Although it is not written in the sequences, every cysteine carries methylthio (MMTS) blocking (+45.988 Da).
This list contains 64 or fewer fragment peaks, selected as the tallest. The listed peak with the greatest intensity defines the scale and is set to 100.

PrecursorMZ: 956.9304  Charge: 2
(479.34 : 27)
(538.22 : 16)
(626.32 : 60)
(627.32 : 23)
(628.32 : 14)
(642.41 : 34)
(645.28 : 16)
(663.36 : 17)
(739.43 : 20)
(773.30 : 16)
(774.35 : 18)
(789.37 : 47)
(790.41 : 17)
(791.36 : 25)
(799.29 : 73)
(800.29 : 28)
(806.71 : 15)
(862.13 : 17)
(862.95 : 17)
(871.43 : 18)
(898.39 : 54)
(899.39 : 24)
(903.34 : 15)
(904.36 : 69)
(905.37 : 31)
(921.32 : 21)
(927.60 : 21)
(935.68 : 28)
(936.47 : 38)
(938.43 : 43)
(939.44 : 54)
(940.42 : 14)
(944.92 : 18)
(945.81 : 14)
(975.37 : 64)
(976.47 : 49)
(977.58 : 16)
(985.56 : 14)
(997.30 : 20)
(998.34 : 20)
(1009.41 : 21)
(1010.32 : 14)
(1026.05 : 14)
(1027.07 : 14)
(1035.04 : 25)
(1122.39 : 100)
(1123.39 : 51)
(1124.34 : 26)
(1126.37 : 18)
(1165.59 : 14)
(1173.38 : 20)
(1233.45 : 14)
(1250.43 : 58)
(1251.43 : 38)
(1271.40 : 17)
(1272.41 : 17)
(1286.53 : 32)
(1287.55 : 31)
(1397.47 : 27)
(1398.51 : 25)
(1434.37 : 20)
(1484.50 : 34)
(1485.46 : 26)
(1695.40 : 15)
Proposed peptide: GDQQSFQFADFYNFAK (0.99)
Calculated monoisotopic mass: 1911.8428 Da
Share of listed intensity explained: 53%
Measured neutral mass: 1911.846 Da
Fragment assignments:
479.34 → y(4) or y(8)-H2O++
642.41 → y(5)
645.28 → b(6)-H2O
663.36 → b(6)
773.30 → b(7)-H2O
774.35 → b(7)-NH3
789.37 → y(6)
790.41 → y(6) iso1
791.36 → b(7)
806.71 → y(13)++
904.36 → y(7)
905.37 → y(7) iso1
921.32 → b(8)-NH3
938.43 → b(8)
975.37 → y(8)
976.47 → y(8) iso1
1009.41 → b(9)
1010.32 → b(9) iso1
1122.39 → y(9)
1123.39 → y(9) iso1
1233.45 → y(10)-NH3
1250.43 → y(10)
1251.43 → y(10) iso1
1271.40 → b(11)
1272.41 → b(11) iso1
1397.47 → y(11)
1398.51 → y(11) iso1
1434.37 → b(12)
1484.50 → y(12)
1485.46 → y(12) iso1

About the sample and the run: Sample: Bemisia tabaci. Sample details: material: whole adult insects; medium: cotton seedlings. For digestion, trypsin was used. Note that the instrument was LTQ Orbitrap Velos. Fragments were measured at unit resolution, so match them within 0.5 m/z.